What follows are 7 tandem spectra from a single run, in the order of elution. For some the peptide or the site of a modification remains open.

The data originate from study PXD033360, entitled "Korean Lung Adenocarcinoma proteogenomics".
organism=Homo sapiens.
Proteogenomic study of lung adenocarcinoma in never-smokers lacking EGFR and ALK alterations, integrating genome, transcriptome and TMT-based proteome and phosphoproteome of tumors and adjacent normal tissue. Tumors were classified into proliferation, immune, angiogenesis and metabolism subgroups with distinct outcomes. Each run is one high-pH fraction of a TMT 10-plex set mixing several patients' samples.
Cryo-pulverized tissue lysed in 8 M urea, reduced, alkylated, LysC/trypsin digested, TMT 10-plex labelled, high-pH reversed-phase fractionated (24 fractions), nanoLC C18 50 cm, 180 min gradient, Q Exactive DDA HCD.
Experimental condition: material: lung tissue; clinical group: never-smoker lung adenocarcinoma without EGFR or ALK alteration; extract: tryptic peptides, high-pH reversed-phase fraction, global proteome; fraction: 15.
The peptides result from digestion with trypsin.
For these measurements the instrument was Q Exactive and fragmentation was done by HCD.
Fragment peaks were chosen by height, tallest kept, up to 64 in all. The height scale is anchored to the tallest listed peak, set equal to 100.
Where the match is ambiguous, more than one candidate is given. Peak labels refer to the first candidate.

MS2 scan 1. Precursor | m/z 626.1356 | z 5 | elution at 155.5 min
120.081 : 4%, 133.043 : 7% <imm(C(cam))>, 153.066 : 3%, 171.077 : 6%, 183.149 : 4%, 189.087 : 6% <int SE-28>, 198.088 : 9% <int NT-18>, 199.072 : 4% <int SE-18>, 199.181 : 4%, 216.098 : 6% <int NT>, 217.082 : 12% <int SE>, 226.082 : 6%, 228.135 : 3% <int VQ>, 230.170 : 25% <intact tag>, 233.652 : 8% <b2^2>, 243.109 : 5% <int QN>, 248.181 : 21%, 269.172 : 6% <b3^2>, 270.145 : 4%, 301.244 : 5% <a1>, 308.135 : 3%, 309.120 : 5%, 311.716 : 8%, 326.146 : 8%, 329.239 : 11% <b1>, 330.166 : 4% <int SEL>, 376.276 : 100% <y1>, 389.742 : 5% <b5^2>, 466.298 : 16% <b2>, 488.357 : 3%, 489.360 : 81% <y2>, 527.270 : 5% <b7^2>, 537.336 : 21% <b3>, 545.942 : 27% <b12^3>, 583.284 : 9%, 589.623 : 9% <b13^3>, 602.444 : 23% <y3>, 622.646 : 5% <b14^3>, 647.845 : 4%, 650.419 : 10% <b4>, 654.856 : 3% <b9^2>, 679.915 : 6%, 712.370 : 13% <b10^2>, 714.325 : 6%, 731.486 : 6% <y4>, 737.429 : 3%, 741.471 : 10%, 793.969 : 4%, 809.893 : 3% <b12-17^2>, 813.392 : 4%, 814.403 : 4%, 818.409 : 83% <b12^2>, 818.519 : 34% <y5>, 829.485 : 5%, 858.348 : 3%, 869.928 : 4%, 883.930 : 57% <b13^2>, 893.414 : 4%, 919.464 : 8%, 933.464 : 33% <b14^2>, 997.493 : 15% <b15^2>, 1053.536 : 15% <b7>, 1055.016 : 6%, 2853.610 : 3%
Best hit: [+229.1629]-VHAIQC[+57.0215]DVRDPDMVQNTVSELIK[+229.1629] at M+1
Estimated probability: 90%
Lower-ranked matches: [+229.1629]-VHAIQC[+57.0215]DVRDPDMVQN[+0.9840]TVSELIK[+229.1629] (5%)
Mods: a TMT 6/10/11-plex tag on the N-terminus, carbamidomethylation on C6 and a TMT 6/10/11-plex tag on K23
Elemental formula: C128[13C]8H227N35[15N]2O42S2
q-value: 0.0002
Protein: 2,4-dienoyl-CoA reductase [(3E)-enoyl-CoA-producing], mitochondrial (DECR1, Q16698)
Organism: Homo sapiens
Residues the ladder does not order: C6-D7, V8-R9, P11-D12, N16-V18

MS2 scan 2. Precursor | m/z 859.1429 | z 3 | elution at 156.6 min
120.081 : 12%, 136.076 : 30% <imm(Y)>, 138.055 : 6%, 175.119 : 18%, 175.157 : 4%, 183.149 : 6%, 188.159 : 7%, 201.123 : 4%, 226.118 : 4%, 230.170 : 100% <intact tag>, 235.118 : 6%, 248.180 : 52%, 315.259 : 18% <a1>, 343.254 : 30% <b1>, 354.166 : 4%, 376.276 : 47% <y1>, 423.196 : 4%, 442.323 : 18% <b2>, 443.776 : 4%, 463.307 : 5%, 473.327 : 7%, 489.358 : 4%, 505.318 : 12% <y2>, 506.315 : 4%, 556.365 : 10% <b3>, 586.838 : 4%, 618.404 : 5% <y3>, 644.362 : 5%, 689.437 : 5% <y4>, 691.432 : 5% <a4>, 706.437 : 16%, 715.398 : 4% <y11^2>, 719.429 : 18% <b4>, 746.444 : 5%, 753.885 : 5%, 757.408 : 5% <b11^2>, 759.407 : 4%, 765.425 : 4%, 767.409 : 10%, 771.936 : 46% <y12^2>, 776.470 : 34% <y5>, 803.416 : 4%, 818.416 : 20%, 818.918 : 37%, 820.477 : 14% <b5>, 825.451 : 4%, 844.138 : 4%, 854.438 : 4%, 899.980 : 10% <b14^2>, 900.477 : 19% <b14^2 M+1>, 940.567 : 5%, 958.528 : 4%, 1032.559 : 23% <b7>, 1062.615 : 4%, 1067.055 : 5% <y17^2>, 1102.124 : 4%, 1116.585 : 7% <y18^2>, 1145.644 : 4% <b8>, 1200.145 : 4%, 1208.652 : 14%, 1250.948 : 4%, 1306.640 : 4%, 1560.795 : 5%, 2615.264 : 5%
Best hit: [+229.1629]-IVNYTPDLPRDAVDSAIEK[+229.1629] at M+1
Estimated probability: 99%
Mods: a TMT 6/10/11-plex tag on the N-terminus and a TMT 6/10/11-plex tag on K19
Elemental formula: C109[13C]8H190N26[15N]2O36
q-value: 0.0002
Protein: Stromelysin-2 (MMP10, P09238)
Organism: Homo sapiens
Residues the ladder does not order: P6-D7, P9-D11, A12-D14

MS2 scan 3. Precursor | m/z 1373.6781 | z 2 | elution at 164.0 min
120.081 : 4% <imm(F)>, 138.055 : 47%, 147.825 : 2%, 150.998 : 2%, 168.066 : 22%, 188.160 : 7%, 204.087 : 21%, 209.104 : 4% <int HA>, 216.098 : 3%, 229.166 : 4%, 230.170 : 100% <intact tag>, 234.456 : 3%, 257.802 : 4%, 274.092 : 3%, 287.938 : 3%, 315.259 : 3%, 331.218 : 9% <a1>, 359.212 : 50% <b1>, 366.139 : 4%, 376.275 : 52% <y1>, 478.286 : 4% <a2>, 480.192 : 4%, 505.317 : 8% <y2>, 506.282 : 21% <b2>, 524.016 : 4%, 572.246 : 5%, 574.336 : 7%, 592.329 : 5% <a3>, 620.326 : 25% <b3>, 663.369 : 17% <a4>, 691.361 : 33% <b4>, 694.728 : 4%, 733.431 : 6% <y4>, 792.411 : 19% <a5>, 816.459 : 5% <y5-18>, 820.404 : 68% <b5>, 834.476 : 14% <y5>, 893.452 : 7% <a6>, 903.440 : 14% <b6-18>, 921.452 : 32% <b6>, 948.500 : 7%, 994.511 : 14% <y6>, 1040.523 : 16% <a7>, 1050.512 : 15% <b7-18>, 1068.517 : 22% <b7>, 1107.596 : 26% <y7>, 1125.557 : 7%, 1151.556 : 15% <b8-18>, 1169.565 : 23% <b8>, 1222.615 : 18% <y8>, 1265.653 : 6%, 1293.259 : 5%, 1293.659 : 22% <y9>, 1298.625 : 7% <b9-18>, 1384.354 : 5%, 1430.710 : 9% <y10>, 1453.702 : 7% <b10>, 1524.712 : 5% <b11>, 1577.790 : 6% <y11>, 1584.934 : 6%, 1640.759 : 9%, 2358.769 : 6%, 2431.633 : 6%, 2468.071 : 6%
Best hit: [+229.1629]-EFNAETFTFHADIC[+57.0215]TLS[+27.9949]EK[+229.1629]
Estimated probability: 75%
Lower-ranked matches: [+229.1629]-EFNAETFTFHADIC[+57.0215]T[+27.9949]LSEK[+229.1629] (5%)
Protein: Albumin (ALB, P02768)
Organism: Homo sapiens

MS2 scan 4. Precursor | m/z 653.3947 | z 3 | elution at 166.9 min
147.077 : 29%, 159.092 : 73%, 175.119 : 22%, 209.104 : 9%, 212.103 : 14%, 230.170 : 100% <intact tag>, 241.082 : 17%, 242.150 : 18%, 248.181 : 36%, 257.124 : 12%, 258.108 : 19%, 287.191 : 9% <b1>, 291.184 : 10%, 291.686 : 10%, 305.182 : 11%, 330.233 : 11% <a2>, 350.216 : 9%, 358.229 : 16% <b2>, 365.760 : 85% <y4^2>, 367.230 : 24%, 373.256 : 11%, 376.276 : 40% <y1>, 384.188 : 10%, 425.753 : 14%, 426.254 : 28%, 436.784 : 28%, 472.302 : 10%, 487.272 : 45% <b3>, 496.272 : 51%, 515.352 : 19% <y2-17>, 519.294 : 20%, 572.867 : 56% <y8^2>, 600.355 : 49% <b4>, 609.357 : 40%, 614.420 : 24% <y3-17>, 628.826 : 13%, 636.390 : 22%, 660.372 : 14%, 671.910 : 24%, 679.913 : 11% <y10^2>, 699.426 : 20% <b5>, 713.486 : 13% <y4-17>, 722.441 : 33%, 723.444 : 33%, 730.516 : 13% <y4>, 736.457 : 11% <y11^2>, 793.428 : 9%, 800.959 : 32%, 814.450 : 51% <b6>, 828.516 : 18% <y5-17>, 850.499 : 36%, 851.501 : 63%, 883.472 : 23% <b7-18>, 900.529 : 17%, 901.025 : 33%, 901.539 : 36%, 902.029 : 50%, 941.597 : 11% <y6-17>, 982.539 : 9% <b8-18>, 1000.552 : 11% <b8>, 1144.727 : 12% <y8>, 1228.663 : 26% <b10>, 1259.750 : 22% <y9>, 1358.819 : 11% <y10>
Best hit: [+229.1629]-GAELVDSVLDVVRK[+229.1629]
Estimated probability: 99%
Mods: a TMT 6/10/11-plex tag on the N-terminus and a TMT 6/10/11-plex tag on K14
Elemental formula: C81[13C]8H154N20[15N]2O26
Mass error: +0.5 ppm
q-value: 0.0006
Residues the ladder does not order: S7-V8, L9-D10, V11-R13

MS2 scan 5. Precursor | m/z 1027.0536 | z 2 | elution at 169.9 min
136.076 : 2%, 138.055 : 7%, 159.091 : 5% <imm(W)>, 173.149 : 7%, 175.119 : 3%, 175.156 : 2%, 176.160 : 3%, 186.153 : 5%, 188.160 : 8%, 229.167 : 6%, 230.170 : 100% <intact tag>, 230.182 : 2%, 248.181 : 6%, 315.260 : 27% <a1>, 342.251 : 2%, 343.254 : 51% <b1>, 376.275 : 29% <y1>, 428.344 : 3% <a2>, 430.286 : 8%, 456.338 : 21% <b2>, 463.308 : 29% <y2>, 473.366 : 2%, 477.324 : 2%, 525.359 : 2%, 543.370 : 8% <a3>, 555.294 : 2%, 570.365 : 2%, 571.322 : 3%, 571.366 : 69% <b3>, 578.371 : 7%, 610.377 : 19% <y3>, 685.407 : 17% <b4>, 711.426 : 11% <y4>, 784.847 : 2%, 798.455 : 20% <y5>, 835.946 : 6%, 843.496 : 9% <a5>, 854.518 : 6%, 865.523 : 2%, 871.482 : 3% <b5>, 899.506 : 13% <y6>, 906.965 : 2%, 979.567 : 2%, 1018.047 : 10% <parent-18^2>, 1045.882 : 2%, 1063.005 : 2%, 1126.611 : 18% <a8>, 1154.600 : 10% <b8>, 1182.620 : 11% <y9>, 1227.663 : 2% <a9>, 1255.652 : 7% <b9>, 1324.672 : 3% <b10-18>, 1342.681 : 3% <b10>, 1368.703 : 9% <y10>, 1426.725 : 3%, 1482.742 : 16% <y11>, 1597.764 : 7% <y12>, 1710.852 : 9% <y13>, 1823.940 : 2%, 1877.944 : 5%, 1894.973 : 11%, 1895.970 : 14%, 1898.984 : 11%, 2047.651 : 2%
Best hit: [+229.1629]-LLDNWD[-18.0106]SVTSTFSK[+229.1629]
Estimated probability: 55%
Lower-ranked matches: [+229.1629]-LLDNWDS[-18.0106]VTSTFSK[+229.1629] (30%)
Protein: Apolipoprotein A-I (APOA1, P02647)
Organism: Homo sapiens

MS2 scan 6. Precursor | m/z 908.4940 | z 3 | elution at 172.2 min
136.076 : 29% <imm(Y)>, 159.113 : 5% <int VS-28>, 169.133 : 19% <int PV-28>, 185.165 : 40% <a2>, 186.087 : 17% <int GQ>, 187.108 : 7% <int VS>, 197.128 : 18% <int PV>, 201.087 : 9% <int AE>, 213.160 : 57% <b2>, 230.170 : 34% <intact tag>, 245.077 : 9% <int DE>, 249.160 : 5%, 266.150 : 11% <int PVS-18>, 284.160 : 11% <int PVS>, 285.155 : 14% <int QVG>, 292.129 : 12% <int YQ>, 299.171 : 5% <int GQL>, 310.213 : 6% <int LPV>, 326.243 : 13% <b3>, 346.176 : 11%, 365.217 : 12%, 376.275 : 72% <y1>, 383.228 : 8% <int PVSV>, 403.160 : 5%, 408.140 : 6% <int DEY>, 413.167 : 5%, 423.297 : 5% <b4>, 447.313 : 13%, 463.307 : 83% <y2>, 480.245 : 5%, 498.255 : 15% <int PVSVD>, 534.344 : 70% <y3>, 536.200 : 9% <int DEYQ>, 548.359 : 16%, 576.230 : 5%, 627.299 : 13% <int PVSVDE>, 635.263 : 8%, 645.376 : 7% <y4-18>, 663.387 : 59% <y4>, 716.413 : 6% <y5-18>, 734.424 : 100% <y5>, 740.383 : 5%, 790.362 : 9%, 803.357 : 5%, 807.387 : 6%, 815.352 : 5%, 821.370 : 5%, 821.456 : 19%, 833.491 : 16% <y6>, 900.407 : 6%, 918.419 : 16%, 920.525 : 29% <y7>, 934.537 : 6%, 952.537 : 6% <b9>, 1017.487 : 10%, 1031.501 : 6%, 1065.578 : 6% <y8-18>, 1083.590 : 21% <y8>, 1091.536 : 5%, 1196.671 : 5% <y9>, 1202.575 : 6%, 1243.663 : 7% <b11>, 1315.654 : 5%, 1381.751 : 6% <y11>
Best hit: VILPVSVDEYQVGQLYSVAEASK[+229.1629]
Estimated probability: 99%
Mods: a TMT 6/10/11-plex tag on K23
Elemental formula: C121[13C]4H200N27[15N]O39
Mass error: -1.1 ppm
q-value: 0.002
Protein: Phosphatidylinositol transfer protein alpha isoform (PITPNA, Q00169)
Organism: Homo sapiens
Residues the ladder does not order: V1-I2, V5-E9, Y10-Q11, G13-Q14

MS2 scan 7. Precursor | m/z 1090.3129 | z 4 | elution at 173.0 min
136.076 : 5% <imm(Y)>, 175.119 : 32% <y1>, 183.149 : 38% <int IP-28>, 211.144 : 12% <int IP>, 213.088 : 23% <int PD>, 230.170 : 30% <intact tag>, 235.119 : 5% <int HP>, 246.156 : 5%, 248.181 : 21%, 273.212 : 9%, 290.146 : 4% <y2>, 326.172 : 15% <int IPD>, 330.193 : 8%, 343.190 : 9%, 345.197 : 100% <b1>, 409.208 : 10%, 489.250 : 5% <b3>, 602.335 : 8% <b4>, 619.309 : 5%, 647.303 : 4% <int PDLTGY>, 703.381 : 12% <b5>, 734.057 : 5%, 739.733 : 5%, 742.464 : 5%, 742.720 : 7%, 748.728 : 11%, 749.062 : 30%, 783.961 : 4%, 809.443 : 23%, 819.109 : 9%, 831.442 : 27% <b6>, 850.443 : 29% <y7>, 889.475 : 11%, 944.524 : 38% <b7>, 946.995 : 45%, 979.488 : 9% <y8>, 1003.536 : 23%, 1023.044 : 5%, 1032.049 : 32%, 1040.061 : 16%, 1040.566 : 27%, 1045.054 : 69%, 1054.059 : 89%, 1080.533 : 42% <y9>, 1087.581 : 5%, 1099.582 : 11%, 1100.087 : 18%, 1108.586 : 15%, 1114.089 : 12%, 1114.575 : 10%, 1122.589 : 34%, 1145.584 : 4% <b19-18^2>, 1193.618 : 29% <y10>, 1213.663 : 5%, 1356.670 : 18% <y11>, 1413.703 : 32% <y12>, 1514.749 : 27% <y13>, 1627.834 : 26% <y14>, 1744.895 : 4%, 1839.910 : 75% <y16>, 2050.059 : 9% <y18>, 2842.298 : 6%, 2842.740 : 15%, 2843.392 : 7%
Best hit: [+229.1629]-N[+0.9840]GSITQIPILTM[+15.9949]PNDDITHPIPDLTGYITEGQIYVDR at M+1
Estimated probability: 90%
Mods: a TMT 6/10/11-plex tag on the N-terminus, deamidation on N1 and oxidation on M12
Elemental formula: C190[13C]4H307N46[15N]O64S
Protein: V-type proton ATPase subunit B, brain isoform (ATP6V1B2, P21281)
Organism: Homo sapiens
Residues the ladder does not order: G2-S3, P8-H19, P20-I21, P22-D23, G31-V35